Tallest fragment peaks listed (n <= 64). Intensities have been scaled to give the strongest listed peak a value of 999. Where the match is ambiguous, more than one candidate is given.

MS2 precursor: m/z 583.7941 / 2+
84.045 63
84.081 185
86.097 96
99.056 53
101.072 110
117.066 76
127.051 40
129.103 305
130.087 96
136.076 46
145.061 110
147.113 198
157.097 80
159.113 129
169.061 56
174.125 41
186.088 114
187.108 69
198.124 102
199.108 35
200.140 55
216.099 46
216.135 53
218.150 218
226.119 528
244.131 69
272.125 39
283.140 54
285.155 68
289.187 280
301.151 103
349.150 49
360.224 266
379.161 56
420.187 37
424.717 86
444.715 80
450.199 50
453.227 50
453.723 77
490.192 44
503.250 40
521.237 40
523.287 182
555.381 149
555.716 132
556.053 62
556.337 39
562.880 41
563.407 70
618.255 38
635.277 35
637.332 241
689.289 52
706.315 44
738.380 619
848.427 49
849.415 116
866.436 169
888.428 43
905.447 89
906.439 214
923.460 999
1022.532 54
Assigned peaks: 147.113 = y1 +K; 218.150 = y2 +A; 289.187 = y3 +A; 360.224 = y4 +A; 523.287 = y5 +Y; 637.332 = y6 +N; 738.380 = y7 +T; 866.436 = y8 +Q; 923.460 = y9 +G; 1022.532 = y10 +V; 145.061 = b2 +GS; 244.131 = b3 +V; 301.151 = b4 +G; 129.103 = y1-18; 130.087 = y1-17; 200.140 = y2-18; 848.427 = y8-18; 849.415 = y8-17; 424.717 = y8-18^2+; 905.447 = y9-18; 906.439 = y9-17; 453.227 = y9-18^2+; 453.723 = y9-17^2+; 503.250 = y10-17^2+; 127.051 = b2-18; 226.119 = b3-18; 283.140 = b4-18; 117.066 = a2; 216.135 = a3; 157.097 = internal VG; 159.113 = internal SV-28; 186.088 = internal GQ; 187.108 = internal SV; 216.099 = internal TN; 285.155 = internal VGQ; 349.150 = internal NYA; 379.161 = internal TNY; 420.187 = internal NYAA; 450.199 = internal TNYA; 84.045 = Imm-Q-17; 84.081 = Imm-K-17; 101.072 = Imm-Q; 136.076 = Imm-Y
Top candidate: GSVGQTNYAAAK
Probability: 0.99
Also possible: none found
Elemental formula: C49H79N15O18
Explained intensity: 83%
Cleavages seen: 10 of 11
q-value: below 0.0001
Observed mass: 1165.574 Da

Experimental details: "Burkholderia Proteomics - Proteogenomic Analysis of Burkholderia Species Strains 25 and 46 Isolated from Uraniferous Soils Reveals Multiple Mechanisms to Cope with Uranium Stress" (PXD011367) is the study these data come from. The sample material stems from Burkholderia sp. H5.7(2011). Experimental condition: strain: SRS-46; genome: SAMN08567954; material: cells; treatment: untreated (no uranium); dose: 0 µM uranium; time: 1 day; medium: 4 M medium with 0.04% yeast extract. Protein digestion was performed with trypsin. Data were collected on Q Exactive.